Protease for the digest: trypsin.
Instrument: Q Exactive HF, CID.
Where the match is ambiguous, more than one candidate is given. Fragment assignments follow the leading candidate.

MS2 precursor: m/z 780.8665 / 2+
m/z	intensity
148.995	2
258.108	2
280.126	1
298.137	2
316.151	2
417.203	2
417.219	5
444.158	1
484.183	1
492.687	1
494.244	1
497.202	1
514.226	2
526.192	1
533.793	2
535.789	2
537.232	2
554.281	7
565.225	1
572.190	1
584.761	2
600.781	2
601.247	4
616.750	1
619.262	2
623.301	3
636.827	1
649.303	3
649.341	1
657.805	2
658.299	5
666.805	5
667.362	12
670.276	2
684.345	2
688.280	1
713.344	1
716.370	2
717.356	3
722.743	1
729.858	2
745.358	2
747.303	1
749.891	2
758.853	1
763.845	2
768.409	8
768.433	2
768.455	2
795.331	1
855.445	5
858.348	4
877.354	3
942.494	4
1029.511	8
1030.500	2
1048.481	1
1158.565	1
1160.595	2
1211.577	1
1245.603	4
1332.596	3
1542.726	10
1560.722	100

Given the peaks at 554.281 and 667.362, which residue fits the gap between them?
The gap amounts to 113.081; the matching residue is leucine or isoleucine (L/I) at residue mass 113.084.

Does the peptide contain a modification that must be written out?
No modification to report.

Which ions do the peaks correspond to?
417.22 is y3 +NQR; 554.28 is y4 +H; 667.36 is y5 +L; 768.41 is y6 +T; 855.45 is y7 +S; 942.49 is y8 +S; 1029.51 is y9 +S; 1158.57 is y10 +E; 1245.60 is y11 +S; 623.30 is y11++; 1332.60 is y12 +S; 666.81 is y12++; 316.15 is b3 +EVS; 619.26 is b6 +SES; 657.81 is y12-H2O++; 658.30 is y12-NH3++; 298.14 is b3-H2O; 601.25 is b6-H2O; 688.28 is b7-H2O; 1560.72 is precursor

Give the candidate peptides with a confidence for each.
  EVSSESSSTLHNQR (confident, 99%)

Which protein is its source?
HAUS augmin-like complex, subunit 6 (Haus6, Q6NV99), residues 617 to 630 (other genes whose proteins hold it: 1).

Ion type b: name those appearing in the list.
b3 and b6.